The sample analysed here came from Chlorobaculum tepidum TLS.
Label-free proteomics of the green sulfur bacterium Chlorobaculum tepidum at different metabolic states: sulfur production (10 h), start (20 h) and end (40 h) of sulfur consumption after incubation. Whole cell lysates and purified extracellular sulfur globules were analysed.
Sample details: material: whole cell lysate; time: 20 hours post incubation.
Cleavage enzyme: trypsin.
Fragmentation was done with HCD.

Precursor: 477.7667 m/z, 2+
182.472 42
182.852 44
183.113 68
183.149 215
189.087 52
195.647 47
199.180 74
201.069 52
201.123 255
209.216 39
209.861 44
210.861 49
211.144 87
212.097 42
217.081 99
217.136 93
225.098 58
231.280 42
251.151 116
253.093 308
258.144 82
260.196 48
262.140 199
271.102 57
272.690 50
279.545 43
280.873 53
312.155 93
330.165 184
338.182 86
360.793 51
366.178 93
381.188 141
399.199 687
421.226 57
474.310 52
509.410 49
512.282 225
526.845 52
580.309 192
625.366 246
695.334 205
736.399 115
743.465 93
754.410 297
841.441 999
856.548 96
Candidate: ISELIHDK
ID confidence: 99%
PTMs: none
Theoretical neutral mass: 953.5182 Da
Mass error: +0.7 ppm
Intensity explained: 67%
Bond coverage: 6 of 7
Protein: Adenylylsulfate reductase, alpha subunit (apsA, Q8KE27)
Protein positions: 192-199
Taxon: Chlorobaculum tepidum
Precursor neutral mass: 953.519 Da
Specificity: one end was not made by the enzyme
Residues whose order the peaks leave open: D7-K8
Peak annotations:
182.472 42 ?
182.852 44 ?
183.113 68 b2-H2O
183.149 215 ?
189.087 52 int. SE-CO
195.647 47 ?
199.180 74 ?
201.069 52 ?
201.123 255 b2
209.216 39 ?
209.861 44 ?
210.861 49 ?
211.144 87 ?
212.097 42 ?
217.081 99 int. SE
217.136 93 ?
225.098 58 int. HD-CO
231.280 42 ?
251.151 116 int. IH
253.093 308 int. HD
258.144 82 ?
260.196 48 ?
262.140 199 y2
271.102 57 ?
272.690 50 ?
279.545 43 ?
280.873 53 ?
312.155 93 b3-H2O
330.165 184 b3
338.182 86 ?
360.793 51 ?
366.178 93 int. IHD
381.188 141 y3-H2O
399.199 687 y3
421.226 57 y7^2
474.310 52 ?
509.410 49 ?
512.282 225 y4
526.845 52 ?
580.309 192 ?
625.366 246 y5
695.334 205 ?
736.399 115 y6-H2O
743.465 93 ?
754.410 297 y6
841.441 999 y7
856.548 96 ?